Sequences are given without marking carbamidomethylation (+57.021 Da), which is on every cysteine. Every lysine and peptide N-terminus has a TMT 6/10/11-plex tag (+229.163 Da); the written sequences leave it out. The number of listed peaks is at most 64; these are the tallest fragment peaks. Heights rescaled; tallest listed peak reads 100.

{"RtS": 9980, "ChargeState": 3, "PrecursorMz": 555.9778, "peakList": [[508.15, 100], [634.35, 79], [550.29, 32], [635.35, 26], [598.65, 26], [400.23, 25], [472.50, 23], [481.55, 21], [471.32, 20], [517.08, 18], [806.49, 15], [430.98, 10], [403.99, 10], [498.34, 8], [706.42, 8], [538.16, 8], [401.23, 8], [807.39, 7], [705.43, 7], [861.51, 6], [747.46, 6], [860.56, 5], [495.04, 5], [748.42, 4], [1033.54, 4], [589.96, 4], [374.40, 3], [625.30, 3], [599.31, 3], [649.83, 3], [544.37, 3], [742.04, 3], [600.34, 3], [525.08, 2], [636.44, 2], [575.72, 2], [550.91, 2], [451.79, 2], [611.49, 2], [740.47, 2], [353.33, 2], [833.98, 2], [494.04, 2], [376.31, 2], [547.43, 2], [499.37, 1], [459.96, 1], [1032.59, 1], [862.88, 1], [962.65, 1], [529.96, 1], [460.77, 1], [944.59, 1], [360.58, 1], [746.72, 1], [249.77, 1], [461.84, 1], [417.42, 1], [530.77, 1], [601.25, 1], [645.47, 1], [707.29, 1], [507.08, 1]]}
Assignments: 400.23 is y4; 634.35 is y6 +YA; 705.43 is y7 +A; 806.49 is y8 +T; 403.99 is y8++; 747.46 is b4; 860.56 is b5 +L; 430.98 is b5++; 481.55 is b6++ +T; 1032.59 is b7 +A; 517.08 is b7++; 472.50 is b6-H2O++; 508.15 is b7-H2O++; 471.32 is y5 or b2; 598.65 is b8++ or y11++; 550.29 is parent-H2O+++; 401.23 is y4 M+1; 635.35 is y6 M+1; 807.39 is y8 M+1
Rank 1: LQEFLTAYAPGAR 0.99
Modified residues: only the fixed ones
Intensity explained: 80%
Bond coverage: 5 of 12
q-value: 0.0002
Protein's organism: Homo sapiens
Neutral mass: 1664.912 Da
Residues the ladder does not order: L1-F4, Y8-A9, P10-R13

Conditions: The sample material stems from Homo sapiens. The sample: run type: fraction series; strain: Jurkat; material: cells; health: T-cell acute lymphoblastic leukemia cell line; time: 4 hours; tmt channels: vehicle (DMSO) x3, ALV1 1 µM, ALV2 1 µM; fraction: 9. The proteins underwent trypsin digestion. The instrument was Orbitrap Fusion Lumos, and the fragmentation method was CID. Low-resolution MS/MS; allow 0.5 m/z on fragment masses.